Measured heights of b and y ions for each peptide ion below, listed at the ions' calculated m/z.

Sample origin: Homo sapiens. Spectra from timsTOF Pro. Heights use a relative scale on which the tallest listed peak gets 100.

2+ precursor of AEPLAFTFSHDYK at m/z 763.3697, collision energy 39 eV
- 201.087 100 <b2>
- 298.140 51 <b3>
- 310.176 35 <y2>
- 411.224 36 <b4>
- 482.261 44 <b5>
- 562.262 46 <y4>
- 629.329 23 <b6>
- 649.294 47 <y5>
- 796.362 24 <y6>
- 897.410 38 <y7>
- 1044.479 16 <y8>
- 1115.516 62 <y9>
- 1228.600 22 <y10>
- 1325.652 29 <y11>

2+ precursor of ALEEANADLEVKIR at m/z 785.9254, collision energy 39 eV
- 288.203 100 <y2>
- 314.171 76 <b3>
- 628.294 56 <b6>
- 943.557 46 <y8>
- 1257.680 41 <y11>
- 1283.648 43 <b12>
- 1386.722 56 <y12>

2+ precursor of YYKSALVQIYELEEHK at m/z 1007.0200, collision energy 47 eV
- 542.257 100 <y4>
- 542.261 46 <b4>
- 613.298 42 <b5>
- 947.447 68 <y7>
- 1400.742 65 <y11>
- 1471.779 83 <y12>
- 1471.783 44 <b12>

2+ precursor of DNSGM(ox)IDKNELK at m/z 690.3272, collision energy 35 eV
- 503.282 9 <y4>
- 521.166 45 <b5>
- 631.377 100 <y5>
- 746.404 73 <y6>
- 859.488 56 <y7>
- 1006.524 55 <y8>
- 1120.458 55 <b10>
- 1150.577 60 <y10>

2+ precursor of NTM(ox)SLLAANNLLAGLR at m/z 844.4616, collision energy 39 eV
- 416.262 55 <y4>
- 529.346 17 <y5>
- 563.249 74 <b5>
- 642.430 55 <y6>
- 676.333 36 <b6>
- 747.371 53 <b7>
- 756.473 64 <y7>
- 818.408 50 <b8>
- 870.516 46 <y8>
- 941.553 76 <y9>
- 1012.590 37 <y10>
- 1125.674 100 <y11>
- 1159.578 50 <b11>
- 1238.758 42 <y12>
- 1272.662 33 <b12>
- 1325.790 63 <y13>

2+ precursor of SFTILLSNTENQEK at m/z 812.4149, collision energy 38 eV
- 336.155 100 <b3>
- 449.239 57 <b4>
- 518.257 64 <y4>
- 562.324 82 <b5>
- 647.299 55 <y5>
- 675.408 96 <b6>
- 748.347 89 <y6>
- 862.390 38 <y7>
- 949.422 75 <y8>
- 1062.506 62 <y9>
- 1175.590 49 <y10>
- 1288.674 64 <y11>
- 1389.722 48 <y12>

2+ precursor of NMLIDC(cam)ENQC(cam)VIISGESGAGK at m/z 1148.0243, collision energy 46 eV
- 246.091 43 <b2>
- 359.175 47 <b3>
- 419.225 53 <y5>
- 605.289 32 <y7>
- 692.321 100 <y8>
- 805.405 24 <y9>
- 918.489 60 <y10>
- 1177.588 5 <y12>

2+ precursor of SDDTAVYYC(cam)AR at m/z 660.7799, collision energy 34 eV
- 203.066 10 <b2>
- 246.156 8 <y2>
- 318.093 18 <b3>
- 406.187 20 <y3>
- 419.141 29 <b4>
- 490.178 16 <b5>
- 569.250 30 <y4>
- 589.246 13 <b6>
- 732.313 100 <y5>
- 752.310 7 <b7>
- 831.382 86 <y6>
- 902.419 62 <y7>
- 915.373 9 <b8>
- 1003.467 14 <y8>
- 1118.494 10 <y9>

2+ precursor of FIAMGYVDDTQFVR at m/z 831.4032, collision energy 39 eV
- 332.197 90 <b3>
- 463.237 44 <b4>
- 650.362 50 <y5>
- 683.322 100 <b6>
- 765.389 53 <y6>
- 782.391 56 <b7>
- 880.416 54 <y7>
- 897.417 51 <b8>
- 979.484 47 <y8>
- 1142.548 22 <y9>
- 1199.569 58 <y10>
- 1330.610 16 <y11>
- 1401.647 24 <y12>

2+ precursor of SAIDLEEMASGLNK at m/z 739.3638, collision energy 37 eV
- 387.187 81 <b4>
- 431.261 59 <y4>
- 500.271 56 <b5>
- 518.293 69 <y5>
- 589.330 61 <y6>
- 720.371 100 <y7>
- 758.357 27 <b7>
- 849.413 28 <y8>
- 889.397 56 <b8>
- 960.434 46 <b9>
- 978.456 88 <y9>
- 1091.540 46 <y10>
- 1206.567 19 <y11>
- 1217.572 49 <b12>
- 1319.651 36 <y12>